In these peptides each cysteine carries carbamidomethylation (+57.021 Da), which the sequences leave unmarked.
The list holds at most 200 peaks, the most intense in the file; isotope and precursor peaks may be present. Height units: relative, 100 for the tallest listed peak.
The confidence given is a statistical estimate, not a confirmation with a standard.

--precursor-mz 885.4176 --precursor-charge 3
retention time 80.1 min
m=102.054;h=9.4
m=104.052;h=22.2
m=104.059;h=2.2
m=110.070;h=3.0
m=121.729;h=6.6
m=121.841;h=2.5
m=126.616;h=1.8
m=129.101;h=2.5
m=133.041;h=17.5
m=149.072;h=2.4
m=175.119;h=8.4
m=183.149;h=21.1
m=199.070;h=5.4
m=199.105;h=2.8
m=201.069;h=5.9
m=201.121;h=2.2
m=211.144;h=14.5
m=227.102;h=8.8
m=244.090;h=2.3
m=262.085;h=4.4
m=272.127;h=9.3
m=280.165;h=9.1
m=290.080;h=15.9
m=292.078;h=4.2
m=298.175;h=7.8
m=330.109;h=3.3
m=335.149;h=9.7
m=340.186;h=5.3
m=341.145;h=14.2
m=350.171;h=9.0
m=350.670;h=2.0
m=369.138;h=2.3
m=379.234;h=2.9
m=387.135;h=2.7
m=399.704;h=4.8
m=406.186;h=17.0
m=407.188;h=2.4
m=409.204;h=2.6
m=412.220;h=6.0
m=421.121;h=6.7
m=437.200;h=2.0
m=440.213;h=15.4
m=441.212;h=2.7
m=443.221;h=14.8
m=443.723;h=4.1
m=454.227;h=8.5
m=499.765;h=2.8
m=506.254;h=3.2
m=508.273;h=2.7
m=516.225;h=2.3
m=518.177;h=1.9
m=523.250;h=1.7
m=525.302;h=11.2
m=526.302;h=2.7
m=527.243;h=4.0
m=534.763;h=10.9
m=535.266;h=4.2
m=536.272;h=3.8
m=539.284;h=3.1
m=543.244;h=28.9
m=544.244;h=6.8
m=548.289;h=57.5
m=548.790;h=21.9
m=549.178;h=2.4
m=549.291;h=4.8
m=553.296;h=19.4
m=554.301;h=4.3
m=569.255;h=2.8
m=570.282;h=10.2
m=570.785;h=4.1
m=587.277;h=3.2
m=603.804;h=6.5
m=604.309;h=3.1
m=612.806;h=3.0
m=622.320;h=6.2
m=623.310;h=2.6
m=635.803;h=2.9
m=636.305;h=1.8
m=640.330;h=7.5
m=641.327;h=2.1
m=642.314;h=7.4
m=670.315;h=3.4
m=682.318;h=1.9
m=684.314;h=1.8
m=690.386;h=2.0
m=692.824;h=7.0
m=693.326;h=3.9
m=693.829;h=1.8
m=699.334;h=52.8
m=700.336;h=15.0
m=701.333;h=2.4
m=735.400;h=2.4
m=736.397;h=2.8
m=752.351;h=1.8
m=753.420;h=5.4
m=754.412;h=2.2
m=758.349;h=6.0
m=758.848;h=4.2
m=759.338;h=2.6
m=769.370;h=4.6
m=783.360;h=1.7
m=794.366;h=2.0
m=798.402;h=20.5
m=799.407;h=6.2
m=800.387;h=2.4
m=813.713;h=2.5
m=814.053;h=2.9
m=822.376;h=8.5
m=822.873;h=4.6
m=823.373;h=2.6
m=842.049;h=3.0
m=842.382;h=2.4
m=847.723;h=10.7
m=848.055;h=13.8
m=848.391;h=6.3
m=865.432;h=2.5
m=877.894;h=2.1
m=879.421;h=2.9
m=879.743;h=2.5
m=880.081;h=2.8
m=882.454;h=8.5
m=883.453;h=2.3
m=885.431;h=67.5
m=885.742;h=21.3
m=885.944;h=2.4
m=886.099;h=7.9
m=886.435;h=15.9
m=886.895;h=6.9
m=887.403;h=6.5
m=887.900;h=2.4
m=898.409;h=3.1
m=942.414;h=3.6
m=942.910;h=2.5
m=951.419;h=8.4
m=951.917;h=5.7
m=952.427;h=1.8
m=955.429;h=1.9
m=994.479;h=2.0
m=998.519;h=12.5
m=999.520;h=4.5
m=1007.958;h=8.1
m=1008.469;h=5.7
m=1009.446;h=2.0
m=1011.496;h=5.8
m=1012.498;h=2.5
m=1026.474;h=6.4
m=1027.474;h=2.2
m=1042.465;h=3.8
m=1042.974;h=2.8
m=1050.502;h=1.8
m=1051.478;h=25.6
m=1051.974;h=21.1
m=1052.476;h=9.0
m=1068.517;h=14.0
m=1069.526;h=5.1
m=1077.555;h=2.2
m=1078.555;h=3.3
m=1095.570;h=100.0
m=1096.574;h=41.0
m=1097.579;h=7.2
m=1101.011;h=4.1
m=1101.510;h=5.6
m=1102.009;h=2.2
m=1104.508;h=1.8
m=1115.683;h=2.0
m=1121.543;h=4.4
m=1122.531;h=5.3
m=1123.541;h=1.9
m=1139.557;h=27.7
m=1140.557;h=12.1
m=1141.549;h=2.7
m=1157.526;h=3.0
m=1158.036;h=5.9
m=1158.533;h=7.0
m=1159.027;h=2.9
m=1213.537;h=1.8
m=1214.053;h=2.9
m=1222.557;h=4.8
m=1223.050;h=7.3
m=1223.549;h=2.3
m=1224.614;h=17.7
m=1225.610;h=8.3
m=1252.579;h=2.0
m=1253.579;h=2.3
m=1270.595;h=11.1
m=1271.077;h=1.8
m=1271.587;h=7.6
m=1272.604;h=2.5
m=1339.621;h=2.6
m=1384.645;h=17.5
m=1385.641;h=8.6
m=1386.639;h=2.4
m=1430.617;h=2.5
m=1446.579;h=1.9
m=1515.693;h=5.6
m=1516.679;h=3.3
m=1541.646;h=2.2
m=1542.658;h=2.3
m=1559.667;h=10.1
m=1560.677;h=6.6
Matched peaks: 175.119 y1 +R, 335.149 y2 +C, 406.186 y3 +A, 543.244 y4 +H, 272.127 y4(2+), 642.314 y5 +V, 699.334 y6 +G, 350.171 y6(2+), 798.402 y7 +V, 399.704 y7(2+), 443.221 y8(2+) +S, 998.519 y9 +L, 499.765 y9(2+), 1095.570 y10 +P, 548.289 y10(2+), 1224.614 y11 +E, 612.806 y11(2+), 1384.645 y12 +C, 692.824 y12(2+), 1515.693 y13 +M, 758.349 y13(2+), 822.376 y15(2+) +GA, 951.419 y17(2+) +EE, 1007.958 y18(2+) +L, 1051.478 y19(2+) +S, 1101.011 y20(2+) +V, 1158.036 y21(2+) +N, 1222.557 y22(2+) +E, 211.144 b2 +PL, 340.186 b3 +E, 454.227 b4 +N, 553.296 b5 +V, 640.330 b6 +S, 753.420 b7 +L, 882.454 b8 +E, 1011.496 b9 +E, 1068.517 b10 +G, 1139.557 b11 +A, 1270.595 b12 +M, 1430.617 b13 +C, 1559.667 b14 +E, 1077.555 y10-H2O, 539.284 y10-H2O(2+), 603.804 y11-H2O(2+), 684.314 y12-NH3(2+), 877.894 y16-H2O(2+), 942.414 y17-H2O(2+), 1042.465 y19-H2O(2+), 1213.537 y22-H2O(2+), 437.200 b4-NH3, 622.320 b6-H2O, 735.400 b7-H2O, 865.432 b8-NH3, 994.479 b9-NH3, 1050.502 b10-H2O, 1121.543 b11-H2O, 1122.531 b11-NH3, 1252.579 b12-H2O, 1253.579 b12-NH3, 1541.646 b14-H2O, 183.149 a2, 525.302 a5, 879.421 parent-H2O(3+), 879.743 parent-NH3(3+), 199.105 int. EP-CO, 201.121 int. SL, 227.102 int. EP, 262.085 int. CE-CO, 280.165 int. PLS-H2O, 290.080 int. CE, 292.078 int. MC, 298.175 int. PLS, 387.135 int. CEP, 421.121 int. MCE, 518.177 int. MCEP, 102.054 imm(E), 104.052 imm(M), 110.070 imm(H), 133.041 imm(C(cam)), 350.670 y6(2+) isotope, 407.188 y3 isotope, 443.723 y8(2+) isotope, 526.302 a5 isotope, 544.244 y4 isotope, 548.790 y10(2+) isotope, 549.291 y10(2+) 2nd isotope, 554.301 b5 isotope, 604.309 y11-H2O(2+) isotope, 693.326 y12(2+) isotope, 693.829 y12(2+) 2nd isotope, 700.336 y6 isotope, 758.848 y13(2+) isotope, 799.407 y7 isotope, 822.873 y15(2+) isotope, 823.373 y15(2+) 2nd isotope, 880.081 parent-NH3(3+) isotope, 883.453 b8 isotope, 942.910 y17-H2O(2+) isotope, 951.917 y17(2+) isotope, 999.520 y9 isotope, 1012.498 b9 isotope, 1042.974 y19-H2O(2+) isotope, 1051.974 y19(2+) isotope, 1052.476 y19(2+) 2nd isotope, 1069.526 b10 isotope, 1096.574 y10 isotope, 1097.579 y10 2nd isotope, 1101.510 y20(2+) isotope, 1102.009 y20(2+) 2nd isotope, 1123.541 b11-NH3 isotope, 1140.557 b11 isotope, 1158.533 y21(2+) isotope, 1159.027 y21(2+) 2nd isotope, 1223.050 y22(2+) isotope, 1223.549 y22(2+) 2nd isotope, 1225.610 y11 isotope, 1271.587 b12 isotope, 1385.641 y12 isotope, 1386.639 y12 2nd isotope, 1542.658 b14-H2O isotope, 1560.677 b14 isotope
First choice: PLENVSLEEGAMCEPLSVGVHACR - 40%; else LPENVSLEEGAMCEPLSVGVHACR - 30%
Neutral mass: 2653.231 Da

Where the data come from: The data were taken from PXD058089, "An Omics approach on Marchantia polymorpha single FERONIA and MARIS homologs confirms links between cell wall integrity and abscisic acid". In terms of species, the sample is from Marchantia polymorpha. Experimental condition: run type: fraction series; material: thallus with rhizoids; pooled conditions: Tak-1, Tak-2, Mpfer-1, Mpmri-1; extract: strong cation exchange fractionation; fraction: SCX fraction 8. Digest: trypsin. Spectra from Q Exactive Plus, fragmentation method HCD.